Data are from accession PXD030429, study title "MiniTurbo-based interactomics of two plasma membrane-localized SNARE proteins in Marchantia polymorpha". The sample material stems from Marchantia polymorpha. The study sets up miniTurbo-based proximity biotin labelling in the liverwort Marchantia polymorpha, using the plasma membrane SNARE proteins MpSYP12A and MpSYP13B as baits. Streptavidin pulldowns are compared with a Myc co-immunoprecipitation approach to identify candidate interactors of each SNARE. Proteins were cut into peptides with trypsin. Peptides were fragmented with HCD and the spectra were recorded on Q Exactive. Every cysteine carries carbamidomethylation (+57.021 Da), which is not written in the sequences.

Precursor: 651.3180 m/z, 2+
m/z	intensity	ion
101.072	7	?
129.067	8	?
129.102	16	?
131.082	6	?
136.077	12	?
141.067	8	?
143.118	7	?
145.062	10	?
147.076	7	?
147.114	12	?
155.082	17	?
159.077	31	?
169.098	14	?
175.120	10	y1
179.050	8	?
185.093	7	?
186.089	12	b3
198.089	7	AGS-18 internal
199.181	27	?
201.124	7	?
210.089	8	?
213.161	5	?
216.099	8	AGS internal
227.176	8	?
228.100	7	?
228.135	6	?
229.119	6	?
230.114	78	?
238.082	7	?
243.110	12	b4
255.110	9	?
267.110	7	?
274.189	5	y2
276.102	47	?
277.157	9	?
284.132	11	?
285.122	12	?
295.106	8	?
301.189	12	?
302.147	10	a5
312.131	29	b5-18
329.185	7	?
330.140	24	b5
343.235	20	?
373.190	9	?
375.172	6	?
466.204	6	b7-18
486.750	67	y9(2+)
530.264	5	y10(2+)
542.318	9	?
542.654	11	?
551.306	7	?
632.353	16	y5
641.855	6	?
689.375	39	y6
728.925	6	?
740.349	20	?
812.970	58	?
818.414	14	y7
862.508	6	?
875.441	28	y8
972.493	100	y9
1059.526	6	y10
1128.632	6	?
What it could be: {"GGAGSPGEGPFNVR": "99%"}
Backbone bonds with an ion: 9 of 13; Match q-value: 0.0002; From protein: Uncharacterized protein (AXG93_3233s1040, A0A176WDM8); Protein's organism: Marchantia polymorpha
Probably mixed in: TGAVPAISKSEKEAAVAPVK (3+, m/z 651.71): y1 147.114, b2 159.077, b3 230.114, b4 329.185, y3 343.235, y11 1128.632